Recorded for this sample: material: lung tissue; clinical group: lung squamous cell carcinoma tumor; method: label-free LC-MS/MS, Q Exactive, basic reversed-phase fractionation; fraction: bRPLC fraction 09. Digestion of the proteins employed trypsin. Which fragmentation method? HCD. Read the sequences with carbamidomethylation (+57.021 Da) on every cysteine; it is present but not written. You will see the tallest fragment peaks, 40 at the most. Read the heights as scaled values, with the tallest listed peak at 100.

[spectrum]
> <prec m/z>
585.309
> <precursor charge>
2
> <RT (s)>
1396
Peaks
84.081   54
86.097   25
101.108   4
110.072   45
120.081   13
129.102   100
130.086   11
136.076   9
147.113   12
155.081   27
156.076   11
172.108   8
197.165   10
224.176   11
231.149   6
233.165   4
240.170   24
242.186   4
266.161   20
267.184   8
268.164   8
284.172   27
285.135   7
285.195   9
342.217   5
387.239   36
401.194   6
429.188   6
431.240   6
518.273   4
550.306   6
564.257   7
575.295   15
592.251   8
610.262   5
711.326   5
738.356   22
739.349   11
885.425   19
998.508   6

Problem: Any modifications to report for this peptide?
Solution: Yes; carbamylation on the N-terminus.

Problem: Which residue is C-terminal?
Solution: The residue is lysine (K).

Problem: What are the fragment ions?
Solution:
y1: 147.113
y2: 284.172
y3: 431.240
y4: 518.273
y5: 575.295
y6: 738.356
y7: 885.425
y8: 998.508
b1: 172.108
b2: 285.195
y1-18: 129.102
y1-17: 130.086
y2-18: 266.161
b2-18: 267.184
b2-17: 268.164
internal GSFH: 429.188
imm(K-17): 84.081
imm(L/I): 86.097
imm(K): 101.108
imm(H): 110.072
imm(F): 120.081
imm(Y): 136.076

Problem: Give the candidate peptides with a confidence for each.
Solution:
* (carb)-KIFYGSFHK	near certain, 99%